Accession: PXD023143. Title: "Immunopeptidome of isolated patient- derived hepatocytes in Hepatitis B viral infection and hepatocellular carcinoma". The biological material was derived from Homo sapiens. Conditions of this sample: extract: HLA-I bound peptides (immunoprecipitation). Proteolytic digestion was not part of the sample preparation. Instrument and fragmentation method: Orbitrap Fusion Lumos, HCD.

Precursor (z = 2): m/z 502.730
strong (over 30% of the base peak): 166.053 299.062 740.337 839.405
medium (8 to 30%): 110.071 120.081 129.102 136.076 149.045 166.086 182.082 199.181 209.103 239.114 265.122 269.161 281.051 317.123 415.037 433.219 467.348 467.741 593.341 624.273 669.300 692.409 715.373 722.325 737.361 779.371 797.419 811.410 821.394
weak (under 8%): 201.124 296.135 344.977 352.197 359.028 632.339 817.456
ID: THGPFEAVM[+15.9949]
Confidence: confident
Modified residues: oxidation on M9
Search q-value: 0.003
Residues whose order the peaks leave open: T1-H2, P4-E6
Matched peaks: immonium H (110.071), immonium F (120.081), y1 (166.053), y2-CH4SO (201.124), b2 (239.114), y2 (265.122), b3 (296.135), b6 (669.300), b7-H2O (722.325), b7 (740.337), a8 (811.410), b8-H2O (821.394), b8 (839.405)